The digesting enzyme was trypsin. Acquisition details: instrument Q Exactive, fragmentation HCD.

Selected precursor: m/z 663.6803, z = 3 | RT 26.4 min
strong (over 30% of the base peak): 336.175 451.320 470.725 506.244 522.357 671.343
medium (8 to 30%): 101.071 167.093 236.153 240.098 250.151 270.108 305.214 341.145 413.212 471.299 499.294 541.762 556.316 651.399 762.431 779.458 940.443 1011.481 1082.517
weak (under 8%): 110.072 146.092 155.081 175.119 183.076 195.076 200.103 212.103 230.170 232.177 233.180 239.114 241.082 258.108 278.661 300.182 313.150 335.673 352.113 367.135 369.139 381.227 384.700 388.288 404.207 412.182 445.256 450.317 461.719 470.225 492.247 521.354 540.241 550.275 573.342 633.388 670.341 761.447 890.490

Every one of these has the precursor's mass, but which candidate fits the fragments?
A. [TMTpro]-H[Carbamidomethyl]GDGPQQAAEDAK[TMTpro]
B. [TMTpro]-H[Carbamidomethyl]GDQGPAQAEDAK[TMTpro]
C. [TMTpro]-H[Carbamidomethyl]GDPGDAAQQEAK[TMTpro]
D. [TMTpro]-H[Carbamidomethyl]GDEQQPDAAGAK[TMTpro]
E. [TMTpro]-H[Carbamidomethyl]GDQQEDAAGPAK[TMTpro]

C
Matching b and y ions: 9 for A, 8 for B, 18 for C, 8 for D and 8 for E.

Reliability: 0.90
Peak annotations: 451.320 = y(1) | 522.357 = y(2) | 651.399 = y(3) | 779.458 = y(4) | 499.294 = b(1) | 250.151 = b(1)++ | 556.316 = b(2) | 278.661 = b(2)++ | 671.343 = b(3) | 336.175 = b(3)++ | 384.700 = b(4)++ | 413.212 = b(5)++ | 940.443 = b(6) | 470.725 = b(6)++ | 1011.481 = b(7) | 506.244 = b(7)++ | 1082.517 = b(8) | 541.762 = b(8)++ | 633.388 = y(3)-H2O | 761.447 = y(4)-H2O | 762.431 = y(4)-NH3 | 381.227 = y(4)-H2O++ | 890.490 = y(5)-NH3 | 445.256 = y(5)-H2O++ | 404.207 = b(5)-H2O++ | 461.719 = b(6)-H2O++ | 471.299 = a(1) | 155.081 = internal-PG | 200.103 = internal-AQ | 240.098 = internal-QE-H2O | 258.108 = internal-QE | 270.108 = internal-GDP | 341.145 = internal-PGDA | 412.182 = internal-PGDAA | 540.241 = internal-PGDAAQ | 101.071 = Q immonium | 110.072 = H immonium | 305.214 = cleaved tag